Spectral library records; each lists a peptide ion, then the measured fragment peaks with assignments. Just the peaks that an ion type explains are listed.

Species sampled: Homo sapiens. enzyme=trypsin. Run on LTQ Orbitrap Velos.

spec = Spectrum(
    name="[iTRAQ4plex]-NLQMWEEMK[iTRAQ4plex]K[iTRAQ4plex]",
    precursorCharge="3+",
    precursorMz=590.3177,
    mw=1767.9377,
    peak_mz=[159.091, 291.214, 347.729, 500.295, 569.812, 631.334, 635.331, 690.851, 755.906],
    relInt=[0.081, 1.000, 0.076, 0.118, 0.077, 0.081, 0.081, 0.070, 0.069],
    ann=["imm. W", "y1", "y3²⁺", "b3", "y6²⁺", "b4", "y7²⁺", "y8-NH3²⁺", "y9²⁺"]
)
Chance of being right: 0.98

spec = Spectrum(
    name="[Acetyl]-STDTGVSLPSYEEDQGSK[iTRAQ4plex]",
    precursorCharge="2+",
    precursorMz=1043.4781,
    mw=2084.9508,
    peak_mz=[130.050, 136.076, 157.097, 159.076, 167.082, 185.092, 187.108, 189.087, 199.072, 213.087, 217.082, 226.118, 244.129, 256.093, 274.104, 291.215, 293.113, 318.130, 328.114, 330.145, 345.177, 346.125, 348.156, 375.153, 378.247, 419.179, 429.162, 435.268, 447.172, 477.199, 486.183, 504.194, 545.316, 546.301, 563.327, 678.355, 807.397, 1283.591],
    relInt=[0.098, 0.102, 0.075, 0.089, 0.067, 0.117, 0.047, 0.068, 0.129, 0.260, 0.374, 0.057, 0.062, 0.134, 0.078, 0.261, 0.040, 0.142, 0.457, 0.065, 0.039, 0.277, 0.041, 0.071, 0.185, 0.047, 0.625, 0.333, 0.288, 0.055, 1.000, 0.169, 0.141, 0.363, 0.138, 0.115, 0.080, 0.053],
    ann=["b1", "imm. Y", "int GV", "int TG", "int PS-H2O", "int PS", "int VS", "int TD-CO", "int TD-H2O", "b2-H2O", "int TD", "int GVS-H2O", "int GVS", "int DTG-H2O", "int DTG", "y1", "int YE", "a3", "b3-H2O", "int PSY-H2O", "int TGVS", "b3", "int PSY", "int TDTG", "y2", "a4", "b4-H2O", "y3", "b4", "int PSYE", "b5-H2O", "b5", "y4-H2O", "y4-NH3", "y4", "y5", "y6", "y10"]
)
Chance of being right: 0.99

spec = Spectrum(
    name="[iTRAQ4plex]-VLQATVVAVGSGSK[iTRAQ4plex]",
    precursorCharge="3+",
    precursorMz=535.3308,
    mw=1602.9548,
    peak_mz=[291.219, 378.252, 435.276, 485.330, 504.298, 522.309, 524.816, 556.367, 561.320, 579.332, 639.404, 657.415, 660.395, 678.401, 731.428, 738.475, 749.439, 756.485, 855.555],
    relInt=[0.797, 0.187, 0.318, 0.210, 0.081, 0.355, 0.651, 0.298, 0.331, 1.000, 0.775, 0.468, 0.085, 0.220, 0.083, 0.571, 0.154, 0.427, 0.149],
    ann=["y1", "y2", "y3", "b3", "y4-H2O", "y4", "y10²⁺", "b4", "y5-H2O", "y5", "b5-H2O", "b5", "y6-H2O", "y6", "y7-H2O", "b6-H2O", "y7", "b6", "b7"]
)
Chance of being right: 0.90